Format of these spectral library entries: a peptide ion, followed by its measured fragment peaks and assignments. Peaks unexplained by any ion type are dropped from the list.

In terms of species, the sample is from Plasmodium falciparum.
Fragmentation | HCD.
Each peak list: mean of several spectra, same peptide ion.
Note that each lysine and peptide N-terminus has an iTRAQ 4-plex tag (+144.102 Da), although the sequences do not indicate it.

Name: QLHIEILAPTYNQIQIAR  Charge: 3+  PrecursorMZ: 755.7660
110.071	11	imm(H)
136.076	26	imm(Y)
145.108	9	whole tag
171.113	8	int PT-CO
175.119	12	y(1)
181.097	5	int PT-H2O
199.108	8	int PT
246.157	6	y(2)
262.160	7	b(3)^2
318.702	11	b(4)^2
359.241	5	y(3)
369.226	8	b(2)-NH3
383.223	100	b(5)^2
439.765	55	b(6)^2
487.300	12	y(4)
495.318	6	a(3)
496.307	10	b(7)^2
523.312	34	b(3)
600.383	13	y(5)
602.328	10	y(10)^2
636.397	13	b(4)
728.443	9	y(6)
765.439	38	b(5)
842.486	17	y(7)
878.524	18	b(6)
991.612	10	b(7)
1005.551	16	y(8)
1062.647	8	b(8)
1106.595	12	y(9)
1186.634	4	y(10)-NH3
1203.650	49	y(10)
1274.687	9	y(11)
Probability: 0.99

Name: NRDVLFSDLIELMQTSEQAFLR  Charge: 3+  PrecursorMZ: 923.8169
145.108	8	whole tag
175.119	11	y(1)
342.203	12	int DLI
435.271	8	y(3)
506.308	11	y(4)
512.273	8	b(3)-H2O
546.285	100	b(8)^2
602.827	61	b(9)^2
634.366	10	y(5)
659.369	18	b(10)^2
723.891	58	b(11)^2
780.435	20	b(12)^2
850.445	24	y(7)
951.493	31	y(8)
1062.522	10	y(9)-NH3
1079.549	23	y(9)
1091.562	22	b(8)
1204.647	11	b(9)
1210.593	19	y(10)
Probability: 0.99

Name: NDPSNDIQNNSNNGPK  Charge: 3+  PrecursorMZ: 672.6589
101.071	14	imm(Q)
145.109	28	whole tag
259.154	28	b(1)
291.216	71	y(1)
374.181	70	b(2)
388.270	43	y(2)
414.165	10	int DPSN
445.292	42	y(3)
542.309	9	y(4)-NH3
559.338	18	y(4)
760.411	15	y(6)
787.339	100	b(6)
874.459	9	y(7)
900.425	18	b(7)
988.503	10	y(8)
1028.484	9	b(8)
Probability: 0.99

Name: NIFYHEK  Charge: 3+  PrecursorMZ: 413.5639
102.056	4	imm(E)
110.072	100	imm(H)
136.077	51	imm(Y)
145.109	33	whole tag
231.159	4	a(1)
239.116	3	int HE-CO
249.100	2	int HE-H2O
259.154	51	b(1)
267.111	4	int HE
273.136	2	int YH-CO
279.164	17	y(3)^2
291.217	70	y(1)
301.132	3	int YH
344.244	11	a(2)
372.239	37	b(2)
402.250	22	y(2)-H2O
420.261	31	y(2)
491.312	9	a(3)
519.309	15	b(3)
557.321	8	y(3)
654.379	2	a(4)
682.374	2	b(4)
720.386	2	y(4)
Probability: 0.99